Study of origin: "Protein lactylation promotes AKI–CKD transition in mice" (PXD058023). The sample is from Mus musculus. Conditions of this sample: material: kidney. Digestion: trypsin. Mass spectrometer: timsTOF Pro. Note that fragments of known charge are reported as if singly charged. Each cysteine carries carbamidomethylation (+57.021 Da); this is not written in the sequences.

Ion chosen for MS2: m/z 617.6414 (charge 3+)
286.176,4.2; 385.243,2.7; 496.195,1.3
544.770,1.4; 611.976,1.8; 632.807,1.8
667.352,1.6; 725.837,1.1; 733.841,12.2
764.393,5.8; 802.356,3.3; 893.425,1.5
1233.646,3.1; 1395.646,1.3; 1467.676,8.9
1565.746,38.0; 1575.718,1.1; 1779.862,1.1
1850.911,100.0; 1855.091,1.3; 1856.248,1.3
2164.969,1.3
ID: AK(hib)VAMSHFEPSEYIR - 0.90
Formula: C83H127N21O25S
Theoretical neutral mass: 1849.9033 Da
Cleavages seen: 8 of 14
From protein: Aconitate hydratase, mitochondrial (Aco2, Q99KI0)
Taxon: Mus musculus
Observed mass: 1849.902 Da
Ion assignments: 667.352 [y5]; 764.393 [y6]; 893.425 [y7]; 632.807 [y10++]; 1395.646 [y11]; 733.841 [y12++]; 1565.746 [y13]; 1779.862 [y14]; 286.176 [b2]; 385.243 [b3]; 611.976 [p-NH3+++]; 1850.911 [p]